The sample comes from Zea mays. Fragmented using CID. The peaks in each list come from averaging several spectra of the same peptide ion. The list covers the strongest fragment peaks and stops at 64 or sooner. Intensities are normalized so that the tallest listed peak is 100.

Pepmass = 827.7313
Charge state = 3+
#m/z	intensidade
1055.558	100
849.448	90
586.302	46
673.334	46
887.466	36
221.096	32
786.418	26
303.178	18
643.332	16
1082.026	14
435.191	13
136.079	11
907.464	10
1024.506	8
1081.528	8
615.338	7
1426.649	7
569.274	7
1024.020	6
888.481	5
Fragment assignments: 303.18 y2; 586.30 y5; 673.33 y6; 786.42 y7; 887.47 y8; 1055.56 y10; 849.45 y15++; 1024.02 y18++; 1081.53 y19++; 221.10 b2; 435.19 b4; 1426.65 b12; 569.27 y5-NH3; 643.33 PNRFQ internal; 136.08 Y immonium; 888.48 y8 isotope; 1024.51 y18++ isotope; 1082.03 y19++ isotope
Rank 1: YGVDSFDPNRFQPATISPGEQR 90%
Modifications: none
Chemical formula: C109H161N31O36
Calculated monoisotopic mass: 2480.1721 Da
Intensity explained: 97%
Order not fixed by the main ion series: Y1-G2, S5-D7, P8-Q12, P13-A14, P18-E20, Q21-R22